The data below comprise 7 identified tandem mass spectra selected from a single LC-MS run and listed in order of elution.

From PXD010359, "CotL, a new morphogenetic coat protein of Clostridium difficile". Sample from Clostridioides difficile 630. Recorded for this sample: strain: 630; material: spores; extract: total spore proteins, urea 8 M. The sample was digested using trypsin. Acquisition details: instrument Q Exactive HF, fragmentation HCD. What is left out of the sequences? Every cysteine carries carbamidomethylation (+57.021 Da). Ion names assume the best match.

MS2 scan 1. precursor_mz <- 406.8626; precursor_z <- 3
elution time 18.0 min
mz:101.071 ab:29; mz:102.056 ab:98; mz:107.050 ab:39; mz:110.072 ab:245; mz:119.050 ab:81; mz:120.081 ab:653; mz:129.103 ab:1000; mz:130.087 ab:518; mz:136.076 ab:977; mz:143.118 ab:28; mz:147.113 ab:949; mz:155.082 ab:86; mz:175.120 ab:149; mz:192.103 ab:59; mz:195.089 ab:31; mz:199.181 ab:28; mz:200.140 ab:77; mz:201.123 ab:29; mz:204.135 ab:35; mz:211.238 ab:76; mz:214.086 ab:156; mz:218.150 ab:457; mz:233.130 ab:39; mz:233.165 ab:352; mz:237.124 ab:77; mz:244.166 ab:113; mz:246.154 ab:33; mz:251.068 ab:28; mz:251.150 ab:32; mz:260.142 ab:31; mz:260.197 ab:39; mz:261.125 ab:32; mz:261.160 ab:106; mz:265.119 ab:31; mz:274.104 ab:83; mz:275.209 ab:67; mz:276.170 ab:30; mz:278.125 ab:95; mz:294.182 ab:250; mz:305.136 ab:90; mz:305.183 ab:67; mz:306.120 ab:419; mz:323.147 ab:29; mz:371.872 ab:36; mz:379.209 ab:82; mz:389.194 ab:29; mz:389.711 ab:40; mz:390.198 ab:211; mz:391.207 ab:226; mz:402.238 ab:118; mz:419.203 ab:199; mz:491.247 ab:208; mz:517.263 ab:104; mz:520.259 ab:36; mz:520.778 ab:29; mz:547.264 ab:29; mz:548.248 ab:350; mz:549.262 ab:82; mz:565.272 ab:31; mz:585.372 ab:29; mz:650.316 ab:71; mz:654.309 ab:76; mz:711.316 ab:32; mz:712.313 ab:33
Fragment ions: {"101.071": "a1+", "102.056": "imm(E)", "110.072": "imm(H)", "129.103": "y1-H2O+", "130.087": "y1-NH3+", "136.076": "imm(Y)", "147.113": "y1+", "195.089": "int GH", "200.140": "y2-H2O+", "201.123": "y2-NH3+", "218.150": "y2+", "237.124": "y5-H2O++", "251.150": "int HL", "265.119": "int YT", "274.104": "int TGD", "305.136": "b3-H2O+", "306.120": "b3-NH3+", "323.147": "b3+", "390.198": "y4+", "419.203": "b4-NH3+", "491.247": "y5+", "547.264": "b5-H2O+", "548.248": "b5-NH3+", "565.272": "b5+", "654.309": "y6+", "711.316": "b6-NH3+"}
Call: QGHLEYTGDAK
Reliability: secure
Precursor mass error: -1.4 ppm
Explained intensity: 64%
Taxon: Clostridioides difficile
Stretches of unproven order: Q1-H3, L4-E5, G8-D9

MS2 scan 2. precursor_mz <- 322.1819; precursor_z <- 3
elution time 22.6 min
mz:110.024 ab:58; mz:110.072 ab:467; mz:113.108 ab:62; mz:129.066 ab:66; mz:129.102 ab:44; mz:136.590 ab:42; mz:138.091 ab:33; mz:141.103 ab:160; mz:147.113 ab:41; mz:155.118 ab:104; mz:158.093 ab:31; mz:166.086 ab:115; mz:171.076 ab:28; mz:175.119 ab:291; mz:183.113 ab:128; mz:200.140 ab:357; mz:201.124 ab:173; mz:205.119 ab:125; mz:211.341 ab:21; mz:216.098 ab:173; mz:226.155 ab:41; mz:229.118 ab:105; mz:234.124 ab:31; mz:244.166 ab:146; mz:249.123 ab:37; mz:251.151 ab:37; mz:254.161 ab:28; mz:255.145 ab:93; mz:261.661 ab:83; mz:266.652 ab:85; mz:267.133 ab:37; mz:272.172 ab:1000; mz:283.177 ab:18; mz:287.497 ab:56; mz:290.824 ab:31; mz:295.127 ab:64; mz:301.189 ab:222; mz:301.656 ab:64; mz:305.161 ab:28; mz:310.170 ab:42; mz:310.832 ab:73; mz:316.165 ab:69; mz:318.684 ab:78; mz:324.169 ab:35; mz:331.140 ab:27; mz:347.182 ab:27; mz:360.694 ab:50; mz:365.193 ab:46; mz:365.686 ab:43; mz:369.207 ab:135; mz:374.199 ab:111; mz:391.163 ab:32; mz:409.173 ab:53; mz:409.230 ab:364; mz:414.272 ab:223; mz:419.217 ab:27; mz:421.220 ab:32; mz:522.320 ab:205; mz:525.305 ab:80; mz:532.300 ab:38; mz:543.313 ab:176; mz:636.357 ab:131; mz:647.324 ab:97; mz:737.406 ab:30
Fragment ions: {"110.072": "imm(H)", "136.590": "y2++", "158.093": "y1-NH3+", "175.119": "y1+", "200.140": "a2+", "205.119": "y3++", "216.098": "int TN", "251.151": "int LH", "254.161": "y2-H2O+", "255.145": "y2-NH3+", "261.661": "y4++", "272.172": "y2+", "301.189": "a3+", "310.170": "y5-NH3++", "318.684": "y5++", "360.694": "y6-NH3++", "365.193": "int NLH", "369.207": "y6++", "409.230": "y3+", "522.320": "y4+", "636.357": "y5+", "737.406": "y6+"}
Call: NLTNLHPR
Reliability: secure
Precursor mass error: -1.2 ppm
Explained intensity: 58%
Taxon: Clostridioides difficile
Stretches of unproven order: N1-L2

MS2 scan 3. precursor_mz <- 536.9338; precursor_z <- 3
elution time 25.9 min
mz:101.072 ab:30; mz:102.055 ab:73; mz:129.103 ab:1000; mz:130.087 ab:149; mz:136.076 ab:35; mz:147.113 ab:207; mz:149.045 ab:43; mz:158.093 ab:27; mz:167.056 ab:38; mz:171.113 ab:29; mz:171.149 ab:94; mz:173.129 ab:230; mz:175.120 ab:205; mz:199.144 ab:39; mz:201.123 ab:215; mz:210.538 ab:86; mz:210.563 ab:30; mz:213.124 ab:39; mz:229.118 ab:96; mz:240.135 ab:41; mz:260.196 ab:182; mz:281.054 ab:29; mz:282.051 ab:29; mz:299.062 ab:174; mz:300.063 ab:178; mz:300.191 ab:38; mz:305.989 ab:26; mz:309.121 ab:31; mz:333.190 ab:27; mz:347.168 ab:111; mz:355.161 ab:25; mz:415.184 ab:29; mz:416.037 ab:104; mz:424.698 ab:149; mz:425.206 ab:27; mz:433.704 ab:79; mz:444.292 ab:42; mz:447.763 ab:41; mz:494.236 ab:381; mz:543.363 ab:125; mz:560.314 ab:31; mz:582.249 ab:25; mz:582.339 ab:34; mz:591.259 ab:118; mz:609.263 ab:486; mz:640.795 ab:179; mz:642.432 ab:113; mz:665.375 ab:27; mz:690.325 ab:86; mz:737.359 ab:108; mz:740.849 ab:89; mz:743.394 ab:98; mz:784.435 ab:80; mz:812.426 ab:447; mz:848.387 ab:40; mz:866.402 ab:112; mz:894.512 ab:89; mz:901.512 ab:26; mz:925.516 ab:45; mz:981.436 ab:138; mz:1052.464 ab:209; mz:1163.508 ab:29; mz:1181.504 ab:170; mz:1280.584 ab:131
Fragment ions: {"102.055": "imm(E)", "158.093": "y1-NH3+", "171.149": "int VV-CO", "173.129": "int TV-CO", "175.120": "y1+", "199.144": "int VV", "201.123": "int TV", "213.124": "b2-NH3+", "229.118": "int VE", "300.191": "int TVV", "347.168": "y3+", "415.184": "int VEAD", "424.698": "y7-H2O++", "433.704": "y7++", "494.236": "y4+", "582.249": "y10-H2O++", "591.259": "y10++", "609.263": "y5+", "640.795": "y11++", "690.325": "y12++", "737.359": "y6+", "740.849": "y13++", "743.394": "b7+", "848.387": "y7-H2O+", "866.402": "y7+", "981.436": "y8+", "1052.464": "y9+", "1163.508": "y10-H2O+", "1181.504": "y10+", "1280.584": "y11+"}
Call: KTVVEADEKDFGDR
Reliability: secure
Precursor mass error: +0.3 ppm
Explained intensity: 51%
Taxon: Clostridioides difficile
Stretches of unproven order: G12-D13

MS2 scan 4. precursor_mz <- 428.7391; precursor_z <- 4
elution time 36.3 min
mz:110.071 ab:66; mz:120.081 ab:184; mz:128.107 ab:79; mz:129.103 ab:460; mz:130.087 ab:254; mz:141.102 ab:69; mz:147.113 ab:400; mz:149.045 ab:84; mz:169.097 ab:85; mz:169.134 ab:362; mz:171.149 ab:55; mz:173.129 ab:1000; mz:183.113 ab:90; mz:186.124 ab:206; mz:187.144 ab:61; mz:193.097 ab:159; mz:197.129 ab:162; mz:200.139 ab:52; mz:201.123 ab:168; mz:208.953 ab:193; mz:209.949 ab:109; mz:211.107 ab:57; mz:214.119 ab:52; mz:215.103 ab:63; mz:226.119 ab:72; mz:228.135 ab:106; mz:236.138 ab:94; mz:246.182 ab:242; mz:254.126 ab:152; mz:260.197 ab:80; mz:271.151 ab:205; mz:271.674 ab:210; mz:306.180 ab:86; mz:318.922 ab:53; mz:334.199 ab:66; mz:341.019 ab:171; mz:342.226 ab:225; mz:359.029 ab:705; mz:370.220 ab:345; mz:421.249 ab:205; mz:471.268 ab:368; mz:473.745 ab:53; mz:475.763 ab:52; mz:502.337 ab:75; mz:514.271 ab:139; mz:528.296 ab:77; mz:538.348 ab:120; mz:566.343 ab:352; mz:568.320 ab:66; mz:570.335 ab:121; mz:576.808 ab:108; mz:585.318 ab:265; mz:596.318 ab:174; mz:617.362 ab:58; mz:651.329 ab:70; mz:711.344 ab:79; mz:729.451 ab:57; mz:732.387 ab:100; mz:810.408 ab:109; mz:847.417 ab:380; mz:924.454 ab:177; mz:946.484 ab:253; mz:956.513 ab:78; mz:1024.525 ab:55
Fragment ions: {"129.103": "y1-H2O+", "130.087": "y1-NH3+", "147.113": "y1+", "173.129": "a2+", "183.113": "b2-H2O+", "201.123": "b2+", "236.138": "b4++", "260.197": "y2+", "334.199": "b6++", "370.220": "int NRV", "471.268": "b4+", "473.745": "y8++", "502.337": "y4+", "514.271": "y9-H2O++", "570.335": "b5+", "617.362": "y5+", "732.387": "y6+", "847.417": "y7+", "946.484": "y8+"}
Call: SINRVPVVDDDNKLK
Reliability: secure
Precursor mass error: +0.5 ppm
Explained intensity: 41%
Taxon: Clostridioides difficile
Stretches of unproven order: S1-I2, N3-R4, N12-K13

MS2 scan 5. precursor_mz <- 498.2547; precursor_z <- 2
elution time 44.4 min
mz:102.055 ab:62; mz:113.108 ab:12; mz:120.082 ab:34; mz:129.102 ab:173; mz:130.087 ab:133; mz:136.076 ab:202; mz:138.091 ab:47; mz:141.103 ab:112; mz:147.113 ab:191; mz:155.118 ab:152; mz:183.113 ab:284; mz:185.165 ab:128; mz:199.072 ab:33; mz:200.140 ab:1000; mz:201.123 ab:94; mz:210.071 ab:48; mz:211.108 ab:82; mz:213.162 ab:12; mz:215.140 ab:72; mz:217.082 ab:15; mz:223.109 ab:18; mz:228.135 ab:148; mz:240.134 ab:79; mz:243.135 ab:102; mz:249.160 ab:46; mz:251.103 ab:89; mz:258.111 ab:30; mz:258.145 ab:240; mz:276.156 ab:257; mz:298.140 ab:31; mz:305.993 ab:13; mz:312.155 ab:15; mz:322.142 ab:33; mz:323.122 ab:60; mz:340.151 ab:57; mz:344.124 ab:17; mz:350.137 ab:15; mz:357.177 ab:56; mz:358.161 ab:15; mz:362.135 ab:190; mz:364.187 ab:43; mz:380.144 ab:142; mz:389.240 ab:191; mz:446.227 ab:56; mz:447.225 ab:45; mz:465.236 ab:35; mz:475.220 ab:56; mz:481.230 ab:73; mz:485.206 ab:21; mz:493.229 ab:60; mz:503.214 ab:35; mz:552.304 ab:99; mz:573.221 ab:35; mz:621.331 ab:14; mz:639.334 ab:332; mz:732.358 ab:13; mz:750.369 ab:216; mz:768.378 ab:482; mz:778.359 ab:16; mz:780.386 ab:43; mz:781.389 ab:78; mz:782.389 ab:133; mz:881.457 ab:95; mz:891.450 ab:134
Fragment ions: {"102.055": "imm(E)", "129.102": "y1-H2O+", "130.087": "y1-NH3+", "136.076": "imm(Y)", "147.113": "y1+", "199.072": "int ES-H2O", "200.140": "a2+", "211.108": "b2-NH3+", "215.140": "int LE-CO", "217.082": "int ES", "223.109": "int SY-CO", "228.135": "b2+", "243.135": "int LE", "251.103": "int SY", "258.145": "y2-H2O+", "276.156": "y2+", "340.151": "b3-NH3+", "357.177": "b3+", "362.135": "int ESY-H2O", "364.187": "int SYI", "380.144": "int ESY", "389.240": "y3+", "493.229": "int LESY", "552.304": "y4+", "621.331": "y5-H2O+", "639.334": "y5+", "750.369": "y6-H2O+", "768.378": "y6+", "881.457": "y7+"}
Call: NLESYIEK
Reliability: secure
Precursor mass error: -2.3 ppm
Explained intensity: 70%
Taxon: Clostridioides difficile
Stretches of unproven order: none

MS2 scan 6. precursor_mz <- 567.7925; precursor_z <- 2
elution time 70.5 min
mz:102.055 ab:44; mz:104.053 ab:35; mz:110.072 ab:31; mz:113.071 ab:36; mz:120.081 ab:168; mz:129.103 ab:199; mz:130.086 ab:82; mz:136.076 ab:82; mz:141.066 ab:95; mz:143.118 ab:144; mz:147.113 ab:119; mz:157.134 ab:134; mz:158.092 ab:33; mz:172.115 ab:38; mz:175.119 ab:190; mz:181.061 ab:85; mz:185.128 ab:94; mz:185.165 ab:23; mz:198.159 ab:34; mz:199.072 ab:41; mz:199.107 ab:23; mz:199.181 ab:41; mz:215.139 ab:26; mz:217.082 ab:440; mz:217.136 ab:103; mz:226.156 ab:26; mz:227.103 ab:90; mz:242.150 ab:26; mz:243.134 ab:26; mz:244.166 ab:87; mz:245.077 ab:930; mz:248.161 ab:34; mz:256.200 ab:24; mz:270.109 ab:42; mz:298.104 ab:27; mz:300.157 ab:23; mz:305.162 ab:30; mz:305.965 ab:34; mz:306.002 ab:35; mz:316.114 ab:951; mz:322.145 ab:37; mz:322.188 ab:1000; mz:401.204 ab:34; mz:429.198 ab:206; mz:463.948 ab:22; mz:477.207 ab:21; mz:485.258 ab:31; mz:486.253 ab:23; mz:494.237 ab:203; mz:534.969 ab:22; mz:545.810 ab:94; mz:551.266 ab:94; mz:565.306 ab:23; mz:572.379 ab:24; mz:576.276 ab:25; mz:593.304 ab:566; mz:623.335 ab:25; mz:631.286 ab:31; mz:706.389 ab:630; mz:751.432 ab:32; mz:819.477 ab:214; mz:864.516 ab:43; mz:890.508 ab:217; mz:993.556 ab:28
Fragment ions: {"102.055": "imm(E)", "120.081": "imm(F)", "157.134": "int AL-CO", "158.092": "y1-NH3+", "175.119": "y1+", "185.128": "int AL", "217.082": "a2+", "245.077": "b2+", "298.104": "b3-H2O+", "305.162": "y2-NH3+", "316.114": "b3+", "322.188": "y2+", "401.204": "a4+", "429.198": "b4+", "477.207": "y4-NH3+", "494.237": "y4+", "576.276": "y5-NH3+", "593.304": "y5+", "623.335": "b6-H2O+", "706.389": "y6+", "819.477": "y7+", "890.508": "y8+"}
Call: DEALIVGDFR
Reliability: secure
Precursor mass error: -1.1 ppm
Explained intensity: 74%
Taxon: Clostridioides difficile
Stretches of unproven order: D1-E2, G7-D8

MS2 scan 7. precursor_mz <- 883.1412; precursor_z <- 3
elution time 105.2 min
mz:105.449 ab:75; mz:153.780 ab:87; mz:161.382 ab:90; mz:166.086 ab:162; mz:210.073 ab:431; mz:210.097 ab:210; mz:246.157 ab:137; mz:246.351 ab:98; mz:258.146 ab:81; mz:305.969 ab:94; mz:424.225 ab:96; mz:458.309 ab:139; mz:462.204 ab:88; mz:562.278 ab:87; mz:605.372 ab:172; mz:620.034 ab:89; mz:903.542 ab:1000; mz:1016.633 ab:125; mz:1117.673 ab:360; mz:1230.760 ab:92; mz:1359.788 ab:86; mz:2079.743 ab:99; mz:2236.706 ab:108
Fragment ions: {"246.157": "y2+", "258.146": "int SVA", "458.309": "y4+", "462.204": "b4+", "605.372": "y5+", "903.542": "y8+", "1016.633": "y9+", "1117.673": "y10+", "1230.760": "y11+", "1359.788": "y12+"}
Call: VM(ox)NTPNASSISVAELTIGQLFVLAR
Reliability: probable
Precursor mass error: -1.3 ppm
Explained intensity: 57%
Taxon: Clostridioides difficile
Stretches of unproven order: V1-T4, P5-A13, G18-L20, V22-L23, A24-R25